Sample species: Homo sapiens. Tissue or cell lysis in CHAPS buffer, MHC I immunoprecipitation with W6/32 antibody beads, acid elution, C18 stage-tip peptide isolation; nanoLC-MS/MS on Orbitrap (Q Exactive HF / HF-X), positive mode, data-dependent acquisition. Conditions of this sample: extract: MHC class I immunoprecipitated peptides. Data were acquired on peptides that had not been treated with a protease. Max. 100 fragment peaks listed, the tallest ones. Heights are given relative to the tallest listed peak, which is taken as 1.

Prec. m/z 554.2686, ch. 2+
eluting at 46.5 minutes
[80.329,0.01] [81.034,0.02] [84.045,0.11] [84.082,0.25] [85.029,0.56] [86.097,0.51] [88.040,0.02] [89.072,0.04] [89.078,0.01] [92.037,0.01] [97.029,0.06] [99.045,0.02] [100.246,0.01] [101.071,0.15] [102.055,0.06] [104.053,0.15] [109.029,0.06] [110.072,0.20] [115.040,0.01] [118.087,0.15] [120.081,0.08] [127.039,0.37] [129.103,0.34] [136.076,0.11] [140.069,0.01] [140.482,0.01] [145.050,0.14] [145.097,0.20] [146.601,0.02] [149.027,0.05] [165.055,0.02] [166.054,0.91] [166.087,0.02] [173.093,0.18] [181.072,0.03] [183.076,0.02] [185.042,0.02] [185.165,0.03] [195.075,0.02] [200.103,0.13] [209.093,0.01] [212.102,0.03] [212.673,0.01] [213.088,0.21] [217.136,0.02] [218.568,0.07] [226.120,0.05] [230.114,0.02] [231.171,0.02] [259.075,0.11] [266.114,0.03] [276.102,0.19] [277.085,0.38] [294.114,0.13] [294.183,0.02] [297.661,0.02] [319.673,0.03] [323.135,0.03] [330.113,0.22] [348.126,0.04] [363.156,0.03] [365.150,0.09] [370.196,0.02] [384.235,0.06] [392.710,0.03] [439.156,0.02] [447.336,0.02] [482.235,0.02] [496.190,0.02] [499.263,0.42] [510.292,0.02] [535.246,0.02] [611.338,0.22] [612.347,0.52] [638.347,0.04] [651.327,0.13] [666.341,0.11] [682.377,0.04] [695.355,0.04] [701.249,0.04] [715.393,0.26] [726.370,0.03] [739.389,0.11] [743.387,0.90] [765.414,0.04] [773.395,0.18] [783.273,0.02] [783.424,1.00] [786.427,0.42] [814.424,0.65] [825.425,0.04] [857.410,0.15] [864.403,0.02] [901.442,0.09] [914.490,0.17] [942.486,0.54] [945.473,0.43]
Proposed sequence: RVQDLMAQM(+15.99)
Reliability: 0.99
Mods: oxidation on M9; Chemical formula: C44H78N14O15S2; Precursor error: +1.3 ppm; Backbone bonds with an ion: 6 of 8; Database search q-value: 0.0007; Protein: Caprin-1 (CAPRIN1, Q14444); Residues: 358-366
Assignments: 166.054: y1, 294.114: y2, 365.150: y3, 496.190: y4, 384.235: b3, 499.263: b4, 612.347: b5, 743.387: b6, 814.424: b7, 942.486: b8, 102.055: y1-CH4SO, 230.114: y2-CH4SO, 276.102: y2-H2O, 277.085: y2-NH3, 348.126: y3-NH3, 482.235: b4-NH3, 715.393: a6, 786.427: a7, 914.490: a8, 84.045: immonium Q-NH3, 86.097: immonium L/I, 88.040: immonium D, 101.071: immonium Q, 104.053: immonium M